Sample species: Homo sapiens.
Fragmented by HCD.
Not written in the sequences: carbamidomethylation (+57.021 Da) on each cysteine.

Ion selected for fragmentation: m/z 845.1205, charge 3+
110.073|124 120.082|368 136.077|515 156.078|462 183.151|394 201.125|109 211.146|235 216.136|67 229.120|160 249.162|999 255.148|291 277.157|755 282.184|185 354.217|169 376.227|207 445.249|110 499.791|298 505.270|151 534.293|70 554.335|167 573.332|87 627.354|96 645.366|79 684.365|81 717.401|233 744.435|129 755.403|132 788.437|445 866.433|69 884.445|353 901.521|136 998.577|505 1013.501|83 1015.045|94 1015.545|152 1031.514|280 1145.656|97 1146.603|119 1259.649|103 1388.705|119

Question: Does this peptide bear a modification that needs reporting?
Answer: The answer is no.

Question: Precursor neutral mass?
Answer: Mass (neutral) 2532.340 Da, computed as (m/z − 1.00728) × 3.

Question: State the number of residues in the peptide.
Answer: Length: 22 residues.

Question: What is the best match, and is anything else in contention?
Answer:
1. YIVEPLSKEEAEFPIAYSIVVH: almost certain

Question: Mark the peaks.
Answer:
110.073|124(imm. H) 120.082|368(imm. F) 136.077|515(imm. Y) 156.078|462(y1) 183.151|394(int(PL-CO)) 201.125|109(int(LS)) 211.146|235(int(PL)) 216.136|67(int(SK)) 229.120|160(int(VE)) 249.162|999(a2) 255.148|291(y2) 277.157|755(b2) 282.184|185(int(PIA)) 354.217|169(y3) 376.227|207(b3) 445.249|110(int(PIAY)) 499.791|298(y9(2+)) 505.270|151(b4) 534.293|70(?) 554.335|167(y5) 573.332|87(y10(2+)) 627.354|96(?) 645.366|79(int(PIAYSI)) 684.365|81(int(PLSKEE)) 717.401|233(y6) 744.435|129(?) 755.403|132(?) 788.437|445(y7) 866.433|69(?) 884.445|353(?) 901.521|136(y8) 998.577|505(y9) 1013.501|83(?) 1015.045|94(y18(2+)) 1015.545|152(y18(2+)+i) 1031.514|280(?) 1145.656|97(y10) 1146.603|119(?) 1259.649|103(?) 1388.705|119(b12)

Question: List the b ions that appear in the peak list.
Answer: b2, b3, b4 and b12.

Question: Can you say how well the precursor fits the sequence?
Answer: theoretical_mz=845.1123; error=+9.7 ppm.

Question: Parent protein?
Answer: Beta-1,3-galactosyl-O-glycosyl-glycoprotein beta-1,6-N-acetylglucosaminyltransferase (GCNT1, Q02742), residues 109 to 130.